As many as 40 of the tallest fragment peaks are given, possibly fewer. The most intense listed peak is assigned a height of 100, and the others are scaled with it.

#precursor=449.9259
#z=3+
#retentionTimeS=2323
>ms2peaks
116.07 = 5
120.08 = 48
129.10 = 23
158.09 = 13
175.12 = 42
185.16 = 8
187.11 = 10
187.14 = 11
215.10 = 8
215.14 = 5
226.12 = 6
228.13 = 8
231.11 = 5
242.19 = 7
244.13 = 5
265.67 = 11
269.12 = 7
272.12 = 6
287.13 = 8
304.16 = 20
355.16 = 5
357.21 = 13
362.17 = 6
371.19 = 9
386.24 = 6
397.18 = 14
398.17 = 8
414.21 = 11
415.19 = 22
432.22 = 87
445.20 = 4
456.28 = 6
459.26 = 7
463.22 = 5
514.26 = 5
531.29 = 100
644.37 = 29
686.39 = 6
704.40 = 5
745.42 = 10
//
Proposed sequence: LKDVFTLVQER
Certainty: near certain
Formula: C61H102N16O18
Precursor error: +0.1 ppm
Order not fixed by the main ion series: L1-K2
Ion assignments:
* 120.08 = imm(F)
* 158.09 = y1-NH3
* 175.12 = y1
* 187.11 = internal DV-CO
* 187.14 = internal TL-CO
* 215.10 = internal DV
* 215.14 = internal TL
* 228.13 = internal VQ
* 242.19 = b2
* 244.13 = internal KD
* 287.13 = y2-NH3
* 304.16 = y2
* 357.21 = b3
* 362.17 = internal DVF
* 414.21 = y3-H2O
* 415.19 = y3-NH3
* 432.22 = y3
* 456.28 = b4
* 463.22 = internal DVFT
* 514.26 = y4-NH3
* 531.29 = y4
* 644.37 = y5
* 686.39 = b6-H2O
* 704.40 = b6
* 745.42 = y6

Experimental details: Conditions of this sample: run type: standard. The method of fragmentation was HCD. These are synthetic peptides, not a digest.